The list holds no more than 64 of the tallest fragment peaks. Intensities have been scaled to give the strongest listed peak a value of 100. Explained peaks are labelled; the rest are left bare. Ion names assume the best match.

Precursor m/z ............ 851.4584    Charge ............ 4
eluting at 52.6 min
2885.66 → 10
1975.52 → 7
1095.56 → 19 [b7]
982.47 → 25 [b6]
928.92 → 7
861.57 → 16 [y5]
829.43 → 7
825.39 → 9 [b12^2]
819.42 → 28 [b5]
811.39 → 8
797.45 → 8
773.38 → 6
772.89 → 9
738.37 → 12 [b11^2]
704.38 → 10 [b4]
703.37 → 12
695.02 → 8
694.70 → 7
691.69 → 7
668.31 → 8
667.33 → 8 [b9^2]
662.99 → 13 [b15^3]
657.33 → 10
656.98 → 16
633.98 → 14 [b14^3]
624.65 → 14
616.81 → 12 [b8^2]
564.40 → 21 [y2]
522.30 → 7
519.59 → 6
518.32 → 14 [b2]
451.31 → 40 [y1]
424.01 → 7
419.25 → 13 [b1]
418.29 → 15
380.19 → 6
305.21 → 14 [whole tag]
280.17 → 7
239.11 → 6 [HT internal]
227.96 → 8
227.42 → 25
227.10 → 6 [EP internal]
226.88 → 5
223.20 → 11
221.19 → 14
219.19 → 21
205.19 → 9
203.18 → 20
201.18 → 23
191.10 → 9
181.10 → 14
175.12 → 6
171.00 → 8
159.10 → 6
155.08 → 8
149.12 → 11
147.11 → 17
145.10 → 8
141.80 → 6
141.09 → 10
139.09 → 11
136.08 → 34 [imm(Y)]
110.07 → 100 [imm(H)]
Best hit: [+304.2054]-NVADDYIHTAAC[+71.0371]LHSLALEEPTVIK[+304.2054], 70%; or something unlisted, 30%

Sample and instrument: Source species: Capra hircus. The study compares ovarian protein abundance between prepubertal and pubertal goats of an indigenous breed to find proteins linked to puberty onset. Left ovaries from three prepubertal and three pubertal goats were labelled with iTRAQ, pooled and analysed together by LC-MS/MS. Conditions of this sample: strain: Anhui white goat; material: ovary; itraq mix: prepubertal and pubertal ovaries. Protease for the digest: trypsin. Recorded on Q Exactive HF.